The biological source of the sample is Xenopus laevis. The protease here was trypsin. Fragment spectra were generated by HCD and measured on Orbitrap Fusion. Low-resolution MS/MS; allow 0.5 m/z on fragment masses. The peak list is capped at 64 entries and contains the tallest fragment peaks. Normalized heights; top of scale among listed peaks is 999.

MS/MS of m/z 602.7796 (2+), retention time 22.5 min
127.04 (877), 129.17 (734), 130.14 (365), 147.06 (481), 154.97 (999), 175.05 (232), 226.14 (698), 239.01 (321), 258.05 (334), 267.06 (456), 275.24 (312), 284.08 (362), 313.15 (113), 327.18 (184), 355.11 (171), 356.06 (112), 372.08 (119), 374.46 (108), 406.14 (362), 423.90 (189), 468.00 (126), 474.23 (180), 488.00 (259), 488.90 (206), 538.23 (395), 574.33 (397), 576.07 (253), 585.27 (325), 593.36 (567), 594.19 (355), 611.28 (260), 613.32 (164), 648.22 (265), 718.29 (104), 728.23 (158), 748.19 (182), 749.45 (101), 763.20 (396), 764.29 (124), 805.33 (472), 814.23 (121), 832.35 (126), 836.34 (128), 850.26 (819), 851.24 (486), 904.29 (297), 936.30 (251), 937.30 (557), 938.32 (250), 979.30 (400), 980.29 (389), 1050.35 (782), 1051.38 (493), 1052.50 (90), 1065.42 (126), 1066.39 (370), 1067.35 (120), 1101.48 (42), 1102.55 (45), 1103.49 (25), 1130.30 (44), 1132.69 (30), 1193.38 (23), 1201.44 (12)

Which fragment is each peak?
147.06 -> y(1), 275.24 -> y(2), 406.14 -> y(3), 648.22 -> y(5), 763.20 -> y(6), 850.26 -> y(7), 979.30 -> y(8), 1050.35 -> y(9), 574.33 -> y(10)^2+, 154.97 -> b(2), 226.14 -> b(3), 355.11 -> b(4), 832.35 -> y(7)-H2O, 1130.30 -> y(10)-NH3, 127.04 -> a(2), 593.36 -> precursor-H2O^2+, 764.29 -> y(6) iso1, 851.24 -> y(7) iso1, 1051.38 -> y(9) iso1

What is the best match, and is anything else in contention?
GPAESDELMQK, 99%

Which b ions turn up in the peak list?
b2, b3 and b4.